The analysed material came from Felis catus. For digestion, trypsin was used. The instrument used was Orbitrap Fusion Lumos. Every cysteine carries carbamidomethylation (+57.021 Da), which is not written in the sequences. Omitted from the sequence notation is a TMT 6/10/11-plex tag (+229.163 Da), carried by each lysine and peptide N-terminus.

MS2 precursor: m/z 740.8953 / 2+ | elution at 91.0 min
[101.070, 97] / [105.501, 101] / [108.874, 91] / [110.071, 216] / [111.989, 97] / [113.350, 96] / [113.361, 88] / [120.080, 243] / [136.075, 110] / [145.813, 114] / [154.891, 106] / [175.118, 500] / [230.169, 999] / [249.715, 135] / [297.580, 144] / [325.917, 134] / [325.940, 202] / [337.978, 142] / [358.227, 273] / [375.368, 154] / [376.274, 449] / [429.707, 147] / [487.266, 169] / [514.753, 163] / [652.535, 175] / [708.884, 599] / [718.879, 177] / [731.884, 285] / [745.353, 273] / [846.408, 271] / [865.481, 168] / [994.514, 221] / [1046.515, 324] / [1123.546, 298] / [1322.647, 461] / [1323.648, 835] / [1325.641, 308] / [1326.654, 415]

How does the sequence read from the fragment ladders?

From precursor m/z 740.8953 and charge 2+, the neutral mass comes to 1479.776 Da.

Start at 19.018 (water plus a proton) and follow the y series from the C-terminus:
y1 175.118: +156.100 = R
y? 865.481: +690.363 = residues left unassigned
y? 994.514: +129.033 = E
y? 1123.546: +129.032 = E
Step from the final y ion to the whole peptide (MH+): 357.24 = Q with the terminal +229.16

Take a proton (1.007) as the start and read the b series from the N-terminus:
b1 358.227: +357.220 = Q with the terminal +229.16
b2 487.266: +129.039 = E
b4 745.353: +258.087 = maybe E + E
b5 846.408: +101.055 = T
b7 1046.515: +200.107 = a gap that fits L/I + S, or T + V (order open)
Interval from the last b ion to the full peptide (MH+ less H2O): 416.26 = residues left unassigned

Joining the ladders at b 745.353 and y 865.481: 129.04 = E
Joining the ladders at b 1046.515 and y 175.118: 260.16 = a gap that fits F + L/I (order open)

Putting the steps together: QEEET<200.107><260.16>R. This is not a full sequence.

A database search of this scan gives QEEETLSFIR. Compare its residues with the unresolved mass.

Gap 200.107 -> LS (200.116)
Gap 260.16 -> FI (260.152)
Total: 1479.777 Da calculated, 1479.776 Da from the precursor.

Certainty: 99%
Fragment annotation: 230.169: intact tag; 175.118: y1; 1046.515: b7; 1123.546: y9; 731.884: precursor-H2O^2+; 358.227: b1; 745.353: b4; 846.408: b5; 120.080: imm F; 994.514: y8; 487.266: b2; 865.481: y7; 101.070: imm Q